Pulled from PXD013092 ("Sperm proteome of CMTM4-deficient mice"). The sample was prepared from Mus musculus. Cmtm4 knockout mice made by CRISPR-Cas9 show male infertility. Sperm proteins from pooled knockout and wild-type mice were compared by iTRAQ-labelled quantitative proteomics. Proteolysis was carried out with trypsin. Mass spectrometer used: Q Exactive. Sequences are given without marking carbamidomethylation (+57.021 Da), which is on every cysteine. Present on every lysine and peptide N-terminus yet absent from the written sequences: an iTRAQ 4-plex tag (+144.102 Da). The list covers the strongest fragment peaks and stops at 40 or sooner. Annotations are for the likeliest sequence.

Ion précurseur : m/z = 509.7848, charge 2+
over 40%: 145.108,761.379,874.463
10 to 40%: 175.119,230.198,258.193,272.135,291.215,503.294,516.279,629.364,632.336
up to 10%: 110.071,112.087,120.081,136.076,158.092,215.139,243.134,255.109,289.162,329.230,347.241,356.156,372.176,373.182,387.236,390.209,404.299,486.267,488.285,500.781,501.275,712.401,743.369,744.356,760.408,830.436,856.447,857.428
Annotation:
- 175.119: y1 +R
- 289.162: y2 +N
- 390.209: y3 +T
- 503.294: y4 +L
- 632.336: y5 +E
- 761.379: y6 +E
- 258.193: b1 +L
- 387.236: b2 +E
- 516.279: b3 +E
- 629.364: b4 +L
- 158.092: y1-NH3
- 272.135: y2-NH3
- 373.182: y3-NH3
- 486.267: y4-NH3
- 743.369: y6-H2O
- 744.356: y6-NH3
- 712.401: b5-H2O
- 230.198: a1
- 488.285: a3
- 500.781: precursor-H2O++
- 501.275: precursor-NH3++
- 215.139: internal-LT
- 243.134: internal-EL
- 372.176: internal-EEL
- 112.087: R-NH3 immonium
- 145.108: tag ion
Rank 1: LEELTNR (very high)
PTMs: only the fixed ones
Formula: C40[13C]3H75N12[15N]O15
Monoisotopic mass: 1017.5577 Da
Error: -2.6 ppm
Explained intensity: 68%
Bond coverage: 6 of 6
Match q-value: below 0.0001
Protein: Coiled-coil domain-containing protein 6 (Ccdc6, D3YZP9)
Species: Mus musculus
Precursor neutral mass: 1017.555 Da
Order not shown by the fragments: none